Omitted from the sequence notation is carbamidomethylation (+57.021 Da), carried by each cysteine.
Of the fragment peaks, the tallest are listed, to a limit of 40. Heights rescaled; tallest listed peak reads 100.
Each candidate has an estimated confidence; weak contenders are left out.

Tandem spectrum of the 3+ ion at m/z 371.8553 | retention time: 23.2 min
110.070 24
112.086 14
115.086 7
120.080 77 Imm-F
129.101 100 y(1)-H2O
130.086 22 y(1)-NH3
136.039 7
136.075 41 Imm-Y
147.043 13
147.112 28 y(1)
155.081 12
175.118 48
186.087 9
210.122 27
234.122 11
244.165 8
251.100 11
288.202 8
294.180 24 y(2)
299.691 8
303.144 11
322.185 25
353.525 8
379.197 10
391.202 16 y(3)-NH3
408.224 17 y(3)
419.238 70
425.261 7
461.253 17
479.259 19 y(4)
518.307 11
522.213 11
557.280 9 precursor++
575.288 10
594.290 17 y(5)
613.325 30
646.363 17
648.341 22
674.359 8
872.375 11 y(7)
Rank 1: IKDYDANFK
ID confidence: firm
Modifications: none; Formula: C51H76N12O16; Error: -5.5 ppm; Intensity explained: 45%; Cleavages seen: 6 of 8; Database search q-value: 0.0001; From protein: Large ribosomal subunit protein mL45 (MRPL45, Q9BRJ2)

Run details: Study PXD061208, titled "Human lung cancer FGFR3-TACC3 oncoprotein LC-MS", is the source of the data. This one is from Homo sapiens. Recorded for this sample: strain: A549; material: cell lysate immunoprecipitate; genotype: FGFR3 overexpression; extract: anti-FLAG immunoprecipitation. Cleaved with trypsin. How were the spectra acquired? On Orbitrap Exploris 480, using HCD.